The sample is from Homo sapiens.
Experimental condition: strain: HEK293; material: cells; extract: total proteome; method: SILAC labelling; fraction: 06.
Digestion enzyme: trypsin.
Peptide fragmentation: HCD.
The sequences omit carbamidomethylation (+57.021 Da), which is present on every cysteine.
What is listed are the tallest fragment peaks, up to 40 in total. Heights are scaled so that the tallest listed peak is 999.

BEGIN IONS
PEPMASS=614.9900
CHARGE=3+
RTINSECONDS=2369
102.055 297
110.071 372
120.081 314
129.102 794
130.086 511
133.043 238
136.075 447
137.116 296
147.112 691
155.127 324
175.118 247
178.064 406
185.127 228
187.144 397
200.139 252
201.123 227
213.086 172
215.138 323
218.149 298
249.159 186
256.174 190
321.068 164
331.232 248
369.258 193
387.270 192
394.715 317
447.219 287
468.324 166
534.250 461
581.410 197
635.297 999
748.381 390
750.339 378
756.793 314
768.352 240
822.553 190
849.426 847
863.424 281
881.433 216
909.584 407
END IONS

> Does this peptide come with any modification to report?
No.

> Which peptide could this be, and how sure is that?
EPKPDSNLLTITSGQDK (fairly confident, 90%)

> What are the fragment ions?
a1 at 102.055; y1-H2O at 129.102; y1-NH3 at 130.086; y1 at 147.112; int LT-CO at 187.144; int PD at 213.086; int LT at 215.138; y4 at 447.219; y5 at 534.250; y6 at 635.297; y7 at 748.381; b7-H2O at 750.339; b7 at 768.352; y8 at 849.426; b8-H2O at 863.424; b8 at 881.433

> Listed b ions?
b7 and b8.

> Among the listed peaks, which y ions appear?
y1, y4, y5, y6, y7 and y8.